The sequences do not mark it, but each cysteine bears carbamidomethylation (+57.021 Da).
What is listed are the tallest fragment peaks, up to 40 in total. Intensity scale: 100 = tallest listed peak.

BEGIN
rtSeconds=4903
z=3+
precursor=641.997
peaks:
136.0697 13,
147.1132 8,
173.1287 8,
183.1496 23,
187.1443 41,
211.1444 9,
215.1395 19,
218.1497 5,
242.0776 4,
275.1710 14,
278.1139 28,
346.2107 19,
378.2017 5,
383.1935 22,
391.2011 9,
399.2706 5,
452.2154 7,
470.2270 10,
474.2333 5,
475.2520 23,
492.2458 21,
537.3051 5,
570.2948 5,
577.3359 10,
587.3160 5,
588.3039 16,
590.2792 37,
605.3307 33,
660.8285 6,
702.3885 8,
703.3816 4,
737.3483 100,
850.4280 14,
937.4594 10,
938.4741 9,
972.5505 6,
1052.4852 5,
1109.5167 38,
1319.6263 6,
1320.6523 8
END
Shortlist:
* TLYNIPIGN[+0.9840]SLFDEAGAK - 98%
Mods: deamidation on N9
Formula: C87H134N20O29
Calculated mass: 1922.9626 Da
Matched intensity: 87%
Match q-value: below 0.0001
Taxon: Sordaria macrospora
Order taken from the database: T1-L2
Peak assignments: 147.1132 -> y1; 218.1497 -> y2; 275.1710 -> y3; 346.2107 -> y4; 475.2520 -> y5; 590.2792 -> y6; 737.3483 -> y7; 850.4280 -> y8; 937.4594 -> y9; 1052.4852 -> y10; 1109.5167 -> y11; 1319.6263 -> y13; 215.1395 -> b2; 378.2017 -> b3; 492.2458 -> b4; 605.3307 -> b5; 702.3885 -> b6; 474.2333 -> b4-18; 587.3160 -> b5-18; 588.3039 -> b5-17; 187.1443 -> a2; 577.3359 -> a5; 183.1496 -> int. IP-28; 211.1444 -> int. IP; 278.1139 -> int. YN; 383.1935 -> int. PIGN[+0.9840]; 391.2011 -> int. LYN; 470.2270 -> int. PIGN[+0.9840]S

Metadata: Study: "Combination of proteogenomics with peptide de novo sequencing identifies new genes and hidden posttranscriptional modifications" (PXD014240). The biological source of the sample is Sordaria macrospora. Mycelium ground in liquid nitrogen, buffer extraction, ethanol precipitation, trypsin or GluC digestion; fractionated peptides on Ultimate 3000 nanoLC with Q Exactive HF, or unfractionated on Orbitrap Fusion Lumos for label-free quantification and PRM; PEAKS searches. Sample details: strain: R19027 (wild type); genotype: wild type; genome: PRJNA391581; material: mycelium; time: 7 days; medium: BMM liquid medium; method: trypsin digestion, pH 8. Proteolysis was carried out with trypsin.